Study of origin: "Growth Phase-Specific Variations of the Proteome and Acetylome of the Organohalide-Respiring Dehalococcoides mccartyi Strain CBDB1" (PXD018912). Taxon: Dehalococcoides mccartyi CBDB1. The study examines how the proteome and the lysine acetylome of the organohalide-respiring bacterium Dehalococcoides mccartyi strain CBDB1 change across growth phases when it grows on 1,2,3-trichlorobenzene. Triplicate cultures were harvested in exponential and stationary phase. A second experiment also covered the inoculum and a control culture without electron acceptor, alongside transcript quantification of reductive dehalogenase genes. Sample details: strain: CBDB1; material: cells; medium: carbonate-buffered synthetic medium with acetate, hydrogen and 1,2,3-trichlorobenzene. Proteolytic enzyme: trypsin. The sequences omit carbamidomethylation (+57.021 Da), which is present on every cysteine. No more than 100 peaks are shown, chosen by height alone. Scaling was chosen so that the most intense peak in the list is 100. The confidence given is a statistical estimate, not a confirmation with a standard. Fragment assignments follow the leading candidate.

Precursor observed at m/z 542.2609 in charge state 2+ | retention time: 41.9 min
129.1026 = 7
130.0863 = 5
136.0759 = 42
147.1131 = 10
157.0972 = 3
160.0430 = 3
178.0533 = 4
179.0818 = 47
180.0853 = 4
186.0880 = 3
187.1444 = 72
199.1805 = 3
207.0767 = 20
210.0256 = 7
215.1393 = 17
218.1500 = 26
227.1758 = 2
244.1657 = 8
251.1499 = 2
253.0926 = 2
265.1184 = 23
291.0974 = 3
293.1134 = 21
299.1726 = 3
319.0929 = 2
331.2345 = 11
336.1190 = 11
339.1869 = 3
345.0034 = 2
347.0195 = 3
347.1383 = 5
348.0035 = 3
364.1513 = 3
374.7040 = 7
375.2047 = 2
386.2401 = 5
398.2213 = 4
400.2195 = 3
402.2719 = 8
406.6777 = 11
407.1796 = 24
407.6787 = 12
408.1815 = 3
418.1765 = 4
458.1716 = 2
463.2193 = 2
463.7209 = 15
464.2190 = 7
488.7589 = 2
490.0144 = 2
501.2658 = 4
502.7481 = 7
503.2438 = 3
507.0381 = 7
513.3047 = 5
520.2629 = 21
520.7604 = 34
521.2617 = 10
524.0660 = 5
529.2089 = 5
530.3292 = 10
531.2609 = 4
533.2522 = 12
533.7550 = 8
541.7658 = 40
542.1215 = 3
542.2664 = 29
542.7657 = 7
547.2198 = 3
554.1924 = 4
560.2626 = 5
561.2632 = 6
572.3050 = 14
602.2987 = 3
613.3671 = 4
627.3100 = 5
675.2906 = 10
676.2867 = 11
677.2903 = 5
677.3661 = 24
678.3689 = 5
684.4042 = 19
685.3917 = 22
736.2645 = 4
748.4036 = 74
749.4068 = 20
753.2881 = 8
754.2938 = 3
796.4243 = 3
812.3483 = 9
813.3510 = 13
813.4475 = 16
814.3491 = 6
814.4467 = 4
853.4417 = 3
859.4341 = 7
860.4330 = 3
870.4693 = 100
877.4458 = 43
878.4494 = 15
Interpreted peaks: 147.1131 [y1], 218.1500 [y2], 331.2345 [y3], 402.2719 [y4], 530.3292 [y5], 677.3661 [y6], 339.1869 [y6^2], 748.4036 [y7], 374.7040 [y7^2], 877.4458 [y8], 207.0767 [b1], 336.1190 [b2], 554.1924 [b4], 753.2881 [b6], 129.1026 [y1-H2O], 130.0863 [y1-NH3], 513.3047 [y5-NH3], 613.3671 [y6-CH4SO], 684.4042 [y7-CH4SO], 813.4475 [y8-CH4SO], 859.4341 [y8-H2O], 736.2645 [b6-NH3], 179.0818 [a1], 533.2522 [p-H2O^2], 347.1383 [int(AM[+15.9949]Q)], 418.1765 [int(AM[+15.9949]QA)], 136.0759 [Y immonium], 180.0853 [a1 M+1], 375.2047 [y7^2 M+1], 533.7550 [p-H2O^2 M+1], 678.3689 [y6 M+1], 749.4068 [y7 M+1], 754.2938 [b6 M+1], 814.4467 [y8-CH4SO M+1], 860.4330 [y8-H2O M+1], 878.4494 [y8 M+1]
Likeliest peptide: [+43.0058]-YEAM[+15.9949]QAIAK (70%)
Measured neutral mass: 1082.507 Da